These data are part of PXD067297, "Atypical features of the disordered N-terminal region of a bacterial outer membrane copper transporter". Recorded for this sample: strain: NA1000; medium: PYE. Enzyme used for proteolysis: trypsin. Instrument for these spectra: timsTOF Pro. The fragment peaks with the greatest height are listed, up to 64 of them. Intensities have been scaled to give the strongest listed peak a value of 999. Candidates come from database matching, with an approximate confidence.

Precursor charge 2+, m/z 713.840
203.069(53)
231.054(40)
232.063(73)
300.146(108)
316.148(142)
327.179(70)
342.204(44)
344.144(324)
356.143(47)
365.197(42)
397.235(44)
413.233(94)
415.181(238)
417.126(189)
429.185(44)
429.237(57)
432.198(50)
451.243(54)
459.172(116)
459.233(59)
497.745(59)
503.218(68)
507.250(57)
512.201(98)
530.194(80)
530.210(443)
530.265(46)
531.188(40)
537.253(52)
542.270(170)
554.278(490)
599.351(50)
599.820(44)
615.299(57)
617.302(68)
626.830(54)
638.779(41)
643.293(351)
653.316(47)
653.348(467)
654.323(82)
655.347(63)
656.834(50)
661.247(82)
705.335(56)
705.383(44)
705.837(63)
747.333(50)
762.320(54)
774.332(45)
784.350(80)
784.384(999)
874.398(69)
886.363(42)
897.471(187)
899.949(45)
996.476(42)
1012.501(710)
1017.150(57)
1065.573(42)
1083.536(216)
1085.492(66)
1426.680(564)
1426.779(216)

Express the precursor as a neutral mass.
The calculation (m/z − 1.00728) × 2 returns 1425.665 Da.

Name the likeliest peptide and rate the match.
  DDIADIMVNGAHR (very high)

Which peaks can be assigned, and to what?
554.278 (y5); 653.348 (y6); 327.179 (y6++); 784.384 (y7); 897.471 (y8); 1012.501 (y9); 1083.536 (y10); 542.270 (y10++); 344.144 (b3); 415.181 (b4); 530.210 (b5); 643.293 (b6); 774.332 (b7); 537.253 (y5-NH3); 497.745 (y9-H2O++); 512.201 (b5-H2O); 203.069 (a2); 316.148 (a3); 615.299 (a6); 705.335 (parent-NH3++); 1426.680 (parent); 705.837 (parent-NH3++ iso1)

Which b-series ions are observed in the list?
b3, b4, b5, b6 and b7.